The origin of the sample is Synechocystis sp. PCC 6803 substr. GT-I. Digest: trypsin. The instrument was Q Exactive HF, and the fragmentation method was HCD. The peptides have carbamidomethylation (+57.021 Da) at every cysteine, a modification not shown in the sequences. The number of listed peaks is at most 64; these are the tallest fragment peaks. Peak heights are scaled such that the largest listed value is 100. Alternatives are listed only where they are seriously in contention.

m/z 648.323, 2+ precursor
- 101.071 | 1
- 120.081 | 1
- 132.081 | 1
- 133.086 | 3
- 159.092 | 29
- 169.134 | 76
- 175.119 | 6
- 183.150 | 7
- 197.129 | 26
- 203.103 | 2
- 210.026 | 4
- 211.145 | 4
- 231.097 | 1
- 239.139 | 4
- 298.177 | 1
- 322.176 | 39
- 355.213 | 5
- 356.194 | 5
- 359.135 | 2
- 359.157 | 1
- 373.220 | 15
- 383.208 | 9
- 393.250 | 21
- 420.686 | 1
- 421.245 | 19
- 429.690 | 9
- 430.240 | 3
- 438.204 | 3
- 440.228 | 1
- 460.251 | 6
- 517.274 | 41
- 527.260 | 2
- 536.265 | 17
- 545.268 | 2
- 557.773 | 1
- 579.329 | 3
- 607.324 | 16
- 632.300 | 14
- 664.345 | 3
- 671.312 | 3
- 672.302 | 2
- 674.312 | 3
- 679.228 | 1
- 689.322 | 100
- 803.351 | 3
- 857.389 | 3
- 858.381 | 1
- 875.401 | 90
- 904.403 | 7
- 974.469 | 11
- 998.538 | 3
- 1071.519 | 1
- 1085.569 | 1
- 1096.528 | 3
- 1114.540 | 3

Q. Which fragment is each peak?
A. y1 +R = 175.119, y3 +PT = 373.220, y4 +S = 460.251, y5 +G = 517.274, y6 +D = 632.300, y7 +G = 689.322, y8 +W = 875.401, y8++ = 438.204, y9 +V = 974.469, y10 +P = 1071.519, y10++ = 536.265, b3 +(-17.03)-QLP = 322.176, b4 +V = 421.245, b5 +W = 607.324, b6 +G = 664.345, y3-H2O = 355.213, y3-NH3 = 356.194, y7-H2O = 671.312, y7-NH3 = 672.302, y8-H2O = 857.389, y8-NH3 = 858.381, y8-NH3++ = 429.690, y10-H2O++ = 527.260, a2 = 197.129, a4 = 393.250, a5 = 579.329, internal LP-CO = 183.150, internal LP = 211.145, internal WGD = 359.135, internal PVW = 383.208, internal PVWG = 440.228, immonium Q = 101.071, immonium W = 159.092

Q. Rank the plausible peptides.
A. (-17.03)-QLPVWGDGSPTR - 0.99
Likely co-fragmented peptide: TEQLVFLPLTEEDSAPR/3 at m/z 649.00, with b2 = 231.097, b3 = 359.157, y4 = 430.240, y5 = 545.268, y6 = 674.312, y7 = 803.351, y8 = 904.403, y10 = 1114.540